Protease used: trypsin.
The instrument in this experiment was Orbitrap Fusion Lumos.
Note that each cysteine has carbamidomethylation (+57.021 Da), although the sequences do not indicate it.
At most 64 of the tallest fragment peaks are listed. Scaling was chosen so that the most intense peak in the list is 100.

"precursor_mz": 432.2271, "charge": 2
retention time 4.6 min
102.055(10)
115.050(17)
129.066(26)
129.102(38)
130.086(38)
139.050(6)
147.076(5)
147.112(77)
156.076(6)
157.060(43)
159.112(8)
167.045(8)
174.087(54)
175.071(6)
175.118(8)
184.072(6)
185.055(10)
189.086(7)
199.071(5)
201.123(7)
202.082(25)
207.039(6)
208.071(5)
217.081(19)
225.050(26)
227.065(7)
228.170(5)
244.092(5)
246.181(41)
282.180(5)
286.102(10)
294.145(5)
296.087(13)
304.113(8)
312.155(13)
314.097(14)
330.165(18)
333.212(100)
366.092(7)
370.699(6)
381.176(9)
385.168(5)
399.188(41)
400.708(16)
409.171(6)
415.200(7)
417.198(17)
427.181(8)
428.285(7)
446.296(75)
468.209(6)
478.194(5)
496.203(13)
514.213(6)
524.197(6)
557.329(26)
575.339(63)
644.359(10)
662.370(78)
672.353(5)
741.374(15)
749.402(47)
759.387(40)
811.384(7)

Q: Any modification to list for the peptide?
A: None.

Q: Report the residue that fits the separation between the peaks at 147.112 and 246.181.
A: The residue mass of valine (V) is 99.068, which matches the gap of 99.069.

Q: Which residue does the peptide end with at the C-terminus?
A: Lysine, K.

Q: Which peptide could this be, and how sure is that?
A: NSSELSVK [0.99]

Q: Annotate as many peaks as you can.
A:
immonium E	102.055
y_1-H2O	129.102
y_1-NH3	130.086
int(SS-CO)	147.076
y_1	147.112
int(SS-H2O)	157.060
a_2	174.087
int(SS)	175.071
b_2-H2O	184.072
b_2-NH3	185.055
int(SE-CO)	189.086
int(SE-H2O)	199.071
int(LS)	201.123
b_2	202.082
int(SE)	217.081
y_2-H2O	228.170
y_2	246.181
int(SSE-H2O)	286.102
int(SSE)	304.113
int(SEL-H2O)	312.155
int(SEL)	330.165
y_3	333.212
int(SSEL)	417.198
y_4-H2O	428.285
y_4	446.296
b_5-NH3	514.213
y_5-H2O	557.329
y_5	575.339
y_6-H2O	644.359
y_6	662.370
y_7	749.402

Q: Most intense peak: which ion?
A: The peak at m/z 333.212 is the ion y_3, which here means the last 3 residues (SVK), charge 1+.

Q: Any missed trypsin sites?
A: None.

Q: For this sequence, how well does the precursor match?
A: We calculate m/z 432.2271, so the error is 0.0 ppm.

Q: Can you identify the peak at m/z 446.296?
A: The m/z 446.296 peak is y_4, meaning the last 4 residues (LSVK), charge 1+.